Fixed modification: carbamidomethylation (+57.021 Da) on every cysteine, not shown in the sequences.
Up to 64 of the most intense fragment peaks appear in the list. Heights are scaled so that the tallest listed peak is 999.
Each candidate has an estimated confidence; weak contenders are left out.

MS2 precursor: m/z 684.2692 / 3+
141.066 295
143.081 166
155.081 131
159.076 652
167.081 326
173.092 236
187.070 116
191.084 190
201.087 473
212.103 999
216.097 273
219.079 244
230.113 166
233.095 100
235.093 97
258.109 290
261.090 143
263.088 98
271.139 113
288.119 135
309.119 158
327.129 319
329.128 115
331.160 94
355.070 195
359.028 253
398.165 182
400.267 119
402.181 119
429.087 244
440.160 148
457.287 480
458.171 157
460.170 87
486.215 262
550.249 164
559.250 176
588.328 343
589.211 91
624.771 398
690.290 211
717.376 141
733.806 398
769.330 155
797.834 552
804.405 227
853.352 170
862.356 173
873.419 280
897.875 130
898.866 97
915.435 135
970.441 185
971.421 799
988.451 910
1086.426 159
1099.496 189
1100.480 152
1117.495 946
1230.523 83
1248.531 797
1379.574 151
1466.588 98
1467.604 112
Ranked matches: {"ASAEGASMMEDS(ph)SEMGPRK": 0.80, "ASAEGASMMEDSS(ph)EMGPRK": 0.15}
Assignments for the first candidate: b2-18 141.066, int GP 155.081, b2 159.076, int AE-28 173.092, int EG 187.070, int SM-28 191.084, int AE 201.087, b3-18 212.103, int GAS 216.097, int SM 219.079, b3 230.113, int ME-28 233.095, int MM-28 235.093, int AEG 258.109, int ME 261.090, int MM 263.088, int SAE 288.119, b5-18 398.165, y3 400.267, y4 457.287, y10-98(2+) 559.250, y5 588.328, y11-98(2+) 624.771, y12-98(2+) 690.290, y6 717.376, y13-98(2+) 733.806, y14-98(2+) 769.330, y15-98(2+) 797.834, y7 804.405, y16-98(2+) 862.356, y8-98 873.419, y17-98(2+) 897.875, y9-98 988.451, y9 1086.426, y10-98 1117.495, y11-98 1248.531, y12-98 1379.574

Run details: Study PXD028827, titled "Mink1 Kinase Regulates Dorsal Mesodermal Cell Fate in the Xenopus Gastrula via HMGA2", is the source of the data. Sample: Xenopus tropicalis. Recorded for this sample: material: whole embryo lysate, soluble fraction; genotype: wild type; treatment: uninjected control; time: stage 10. The mass spectrometer used for acquisition was LTQ Orbitrap Elite.